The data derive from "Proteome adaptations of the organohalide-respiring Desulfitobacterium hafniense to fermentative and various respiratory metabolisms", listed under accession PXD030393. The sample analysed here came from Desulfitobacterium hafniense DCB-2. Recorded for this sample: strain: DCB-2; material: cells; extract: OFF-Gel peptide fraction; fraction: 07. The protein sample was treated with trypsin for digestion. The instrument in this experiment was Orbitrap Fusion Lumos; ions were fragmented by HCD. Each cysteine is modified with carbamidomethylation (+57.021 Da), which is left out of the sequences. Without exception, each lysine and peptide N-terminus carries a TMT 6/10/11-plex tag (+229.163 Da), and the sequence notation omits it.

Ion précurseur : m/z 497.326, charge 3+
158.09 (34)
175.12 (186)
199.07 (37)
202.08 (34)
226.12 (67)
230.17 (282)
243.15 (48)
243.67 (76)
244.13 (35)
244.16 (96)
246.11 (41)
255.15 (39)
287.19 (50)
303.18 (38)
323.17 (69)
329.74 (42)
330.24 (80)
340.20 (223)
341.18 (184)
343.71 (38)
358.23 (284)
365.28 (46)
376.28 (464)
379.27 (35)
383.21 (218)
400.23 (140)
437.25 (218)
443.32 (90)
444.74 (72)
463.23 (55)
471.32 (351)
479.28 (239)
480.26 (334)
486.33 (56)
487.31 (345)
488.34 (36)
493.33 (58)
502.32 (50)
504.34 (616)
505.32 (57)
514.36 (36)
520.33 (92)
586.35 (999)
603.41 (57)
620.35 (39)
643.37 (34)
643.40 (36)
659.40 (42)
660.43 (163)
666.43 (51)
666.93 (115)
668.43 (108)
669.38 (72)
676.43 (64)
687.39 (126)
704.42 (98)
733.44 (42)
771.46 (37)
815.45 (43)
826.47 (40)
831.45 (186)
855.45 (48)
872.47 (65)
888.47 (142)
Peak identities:
* 376.28 = y1
* 487.31 = y2-H2O
* 230.17 = tag ion
* 244.16 = y2-H2O 2+
* 493.33 = b5 2+
* 505.32 = y2
* 329.74 = b2 2+
* 733.44 = y4
* 620.35 = y3
* 379.27 = b3 2+
Proposed peptide: KAVLDEK
Estimated confidence: 65%
Also possible: KLGIDEK - 25%
Different peptides fit this precursor.